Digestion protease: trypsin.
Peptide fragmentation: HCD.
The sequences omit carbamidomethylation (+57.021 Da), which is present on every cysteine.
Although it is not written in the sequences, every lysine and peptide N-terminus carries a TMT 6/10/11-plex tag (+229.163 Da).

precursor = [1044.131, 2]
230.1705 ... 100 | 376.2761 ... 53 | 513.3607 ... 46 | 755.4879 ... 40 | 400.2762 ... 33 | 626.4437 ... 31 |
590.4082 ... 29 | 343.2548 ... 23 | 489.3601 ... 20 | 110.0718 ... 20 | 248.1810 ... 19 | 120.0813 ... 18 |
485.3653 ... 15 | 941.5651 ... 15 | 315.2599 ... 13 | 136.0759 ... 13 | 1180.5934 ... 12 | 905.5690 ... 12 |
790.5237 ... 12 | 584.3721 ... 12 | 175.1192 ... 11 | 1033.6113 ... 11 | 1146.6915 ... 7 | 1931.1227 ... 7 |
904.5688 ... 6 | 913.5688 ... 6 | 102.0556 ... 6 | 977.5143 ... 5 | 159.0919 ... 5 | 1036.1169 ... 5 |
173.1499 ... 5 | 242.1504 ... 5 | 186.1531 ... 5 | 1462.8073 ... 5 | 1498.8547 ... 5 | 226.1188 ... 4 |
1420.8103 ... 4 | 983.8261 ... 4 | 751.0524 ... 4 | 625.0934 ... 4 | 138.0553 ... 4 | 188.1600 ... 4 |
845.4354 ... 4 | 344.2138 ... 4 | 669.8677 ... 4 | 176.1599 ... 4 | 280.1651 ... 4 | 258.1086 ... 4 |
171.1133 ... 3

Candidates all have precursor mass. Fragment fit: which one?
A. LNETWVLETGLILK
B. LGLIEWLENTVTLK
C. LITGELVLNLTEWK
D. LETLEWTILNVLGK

B, that is, LGLIEWLENTVTLK.

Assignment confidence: 99%
Peak assignments:
ion	m/z
imm. E	102.0556
imm. W	159.0919
int(GL)	171.1133
cleaved tag	230.1705
a1	315.2599
b1	343.2548
y1	376.2761
b2	400.2762
a3	485.3653
y2	489.3601
b3	513.3607
y3	590.4082
b4	626.4437
b5	755.4879
y5	790.5237
y6	904.5688
a6	913.5688
b6	941.5651
y7	1033.6113
y8	1146.6915